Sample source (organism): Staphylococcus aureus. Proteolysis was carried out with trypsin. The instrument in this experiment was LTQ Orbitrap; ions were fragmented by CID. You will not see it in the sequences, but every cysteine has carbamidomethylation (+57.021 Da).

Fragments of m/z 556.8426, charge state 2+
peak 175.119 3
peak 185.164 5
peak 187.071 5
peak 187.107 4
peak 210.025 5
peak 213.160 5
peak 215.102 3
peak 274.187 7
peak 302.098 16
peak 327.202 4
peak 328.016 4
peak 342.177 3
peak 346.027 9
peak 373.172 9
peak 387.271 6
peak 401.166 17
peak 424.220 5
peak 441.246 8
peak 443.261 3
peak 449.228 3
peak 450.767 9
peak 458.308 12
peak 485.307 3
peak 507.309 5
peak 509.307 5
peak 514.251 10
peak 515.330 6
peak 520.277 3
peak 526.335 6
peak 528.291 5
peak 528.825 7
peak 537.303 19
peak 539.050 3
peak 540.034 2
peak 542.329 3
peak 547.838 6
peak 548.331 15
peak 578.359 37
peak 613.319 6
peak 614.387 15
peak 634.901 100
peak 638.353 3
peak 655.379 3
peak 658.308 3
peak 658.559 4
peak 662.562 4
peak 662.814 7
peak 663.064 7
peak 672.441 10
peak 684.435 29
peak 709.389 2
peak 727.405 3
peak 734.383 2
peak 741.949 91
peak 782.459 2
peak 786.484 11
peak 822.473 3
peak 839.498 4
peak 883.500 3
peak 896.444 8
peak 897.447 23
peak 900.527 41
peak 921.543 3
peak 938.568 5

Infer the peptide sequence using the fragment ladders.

The precursor, m/z 556.8426 with charge state 2+, has neutral mass 1111.671 Da.

Reading from the C-terminal end, the y series starts at water plus a proton (19.018):
y1 175.119: +156.101 = R
y2 274.187: +99.068 = V
y3 387.271: +113.084 = L/I
y4 458.308: +71.037 = A
y6 672.441: +214.133 = a gap that may be L/I + T (this step gives no order)
y7 786.484: +114.043 = N
y8 900.527: +114.043 = N
Interval from the last y ion to the full peptide (MH+): 212.15 = a gap that may be L/I + V (this step gives no order)

b series, read from the N-terminus, beginning at a proton (1.007):
b2 213.160: +212.153 = a gap that may be L/I + V (this step gives no order)
b3 327.202: +114.042 = N
b4 441.246: +114.044 = N
b6 655.379: +214.133 = a gap that may be L/I + T (this step gives no order)
b8 839.498: +184.119 = a gap that may be A + L/I (this step gives no order)
b9 938.568: +99.070 = V
Between the last b ion and the whole peptide (MH+ - H2O): 156.10 = R

Reading, N- to C-terminus: <212.153>NN<214.133>ALVR (unresolved stretches are given as masses). Leu and Ile weigh the same, so both are written L.

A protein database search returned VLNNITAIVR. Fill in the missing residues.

Gap 212.153 -> VL (212.152)
Gap 214.133 -> IT (214.132)
The whole peptide comes to 1111.671 Da, against 1111.671 measured.

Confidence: 99%
Peak labels: y(1)+ (175.12), a(2)+ (185.16), b(2)+ (213.16), y(2)+ (274.19), b(3)+ (327.20), internal LNN (342.18), y(3)+ (387.27), b(4)-NH3+ (424.22), b(4)+ (441.25), y(8)++ (450.77), y(4)+ (458.31), y(9)++ (507.31), b(5)-NH3+ (537.30), y(5)-NH3+ (542.33), p-H2O++ (547.84), p-NH3++ (548.33), b(6)-NH3+ (638.35), b(6)+ (655.38), y(6)+ (672.44), b(7)-NH3+ (709.39), y(7)+ (786.48), b(8)-NH3+ (822.47), b(8)+ (839.50), y(8)-NH3+ (883.50), y(8)+ (900.53), b(9)-NH3+ (921.54), b(9)+ (938.57)